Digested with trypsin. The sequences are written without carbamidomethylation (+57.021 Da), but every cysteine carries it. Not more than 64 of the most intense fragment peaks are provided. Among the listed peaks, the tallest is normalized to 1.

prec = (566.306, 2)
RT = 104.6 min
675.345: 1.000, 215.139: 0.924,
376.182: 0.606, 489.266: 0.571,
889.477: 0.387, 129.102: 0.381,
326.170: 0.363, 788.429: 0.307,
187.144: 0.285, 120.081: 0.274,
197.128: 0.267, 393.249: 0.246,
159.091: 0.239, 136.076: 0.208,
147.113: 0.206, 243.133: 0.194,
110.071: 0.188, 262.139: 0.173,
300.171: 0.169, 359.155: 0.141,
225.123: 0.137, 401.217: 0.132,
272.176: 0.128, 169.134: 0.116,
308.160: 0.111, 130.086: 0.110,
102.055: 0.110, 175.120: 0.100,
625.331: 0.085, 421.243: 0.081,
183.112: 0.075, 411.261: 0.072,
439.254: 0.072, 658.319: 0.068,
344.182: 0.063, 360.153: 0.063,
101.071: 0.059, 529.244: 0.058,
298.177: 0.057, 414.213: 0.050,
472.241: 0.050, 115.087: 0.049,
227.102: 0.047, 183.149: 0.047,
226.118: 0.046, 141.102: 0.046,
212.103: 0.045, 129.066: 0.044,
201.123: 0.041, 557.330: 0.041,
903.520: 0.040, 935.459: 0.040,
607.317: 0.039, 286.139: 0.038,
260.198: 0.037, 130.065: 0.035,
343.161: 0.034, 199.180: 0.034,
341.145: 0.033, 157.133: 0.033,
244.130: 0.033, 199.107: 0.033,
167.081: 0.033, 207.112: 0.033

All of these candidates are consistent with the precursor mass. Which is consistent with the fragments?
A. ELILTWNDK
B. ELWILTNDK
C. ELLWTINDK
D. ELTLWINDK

D

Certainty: firm, 99%
Annotated peaks: 675.345 y5 | 215.139 a2 | 376.182 y3 | 489.266 y4 | 889.477 y7 | 129.102 y1-18 | 326.170 b3-18 | 788.429 y6 | 159.091 immonium W | 147.113 y1 | 243.133 b2 | 262.139 y2 | 300.171 int LW | 359.155 y3-17 | 225.123 b2-18 | 401.217 int TLW | 272.176 int LW-28 | 130.086 y1-17 | 102.055 a1 | 625.331 b5-18 | 439.254 b4-18 | 658.319 y5-17 | 344.182 b3 | 529.244 int WIND | 414.213 int WIN | 472.241 y4-17 | 343.161 int IND | 244.130 y2-18